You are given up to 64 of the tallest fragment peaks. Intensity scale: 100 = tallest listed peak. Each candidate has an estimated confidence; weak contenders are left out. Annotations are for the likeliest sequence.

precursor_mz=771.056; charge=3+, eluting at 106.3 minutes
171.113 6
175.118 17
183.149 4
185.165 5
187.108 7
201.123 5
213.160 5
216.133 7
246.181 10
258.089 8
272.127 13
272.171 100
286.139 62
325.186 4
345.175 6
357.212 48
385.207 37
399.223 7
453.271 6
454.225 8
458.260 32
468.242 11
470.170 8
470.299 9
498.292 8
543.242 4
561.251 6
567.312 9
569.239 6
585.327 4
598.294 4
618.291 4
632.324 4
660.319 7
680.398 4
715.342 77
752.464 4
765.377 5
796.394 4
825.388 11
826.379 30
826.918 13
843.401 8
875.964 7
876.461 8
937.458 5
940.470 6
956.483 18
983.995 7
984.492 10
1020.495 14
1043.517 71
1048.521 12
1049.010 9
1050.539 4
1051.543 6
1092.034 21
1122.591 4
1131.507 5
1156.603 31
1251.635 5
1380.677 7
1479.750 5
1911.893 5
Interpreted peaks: y1 (175.118); y2 (272.171); y5 (598.294); y16^2+ (875.964); y17^2+ (940.470); y18^2+ (983.995); y19^2+ (1048.521); y20^2+ (1092.034); b2 (216.133); b3 (345.175); b5 (561.251); b6 (660.319); b11 (1131.507); b19^2+ (1020.495); y8-NH3 (937.458); y9-NH3 (1050.539); b5-H2O (543.242); b5-H2O^2+ (272.127); a6 (632.324); prec-NH3^3+ (765.377); y16^2+ isotope (876.461); y18^2+ isotope (984.492)
Sequence: KSESEVEEAAAIIAQ[+0.9840]RPDNPR, probability 0.65; KSESEVEEAAAIIAQRPDN[+0.9840]PR, probability 0.30
Taxon: Mus musculus
Measured neutral mass: 2310.146 Da

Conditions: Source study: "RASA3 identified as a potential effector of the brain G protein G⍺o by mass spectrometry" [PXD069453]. The sample under study is from Mus musculus. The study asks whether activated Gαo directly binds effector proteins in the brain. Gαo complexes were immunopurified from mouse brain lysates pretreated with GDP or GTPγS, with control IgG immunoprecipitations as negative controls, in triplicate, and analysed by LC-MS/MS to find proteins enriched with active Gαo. Sample details: material: whole brain lysate immunoprecipitate; treatment: control IgG IP; extract: gel plug in-gel tryptic digest. Protease used: trypsin. Instrument: Q Exactive Plus.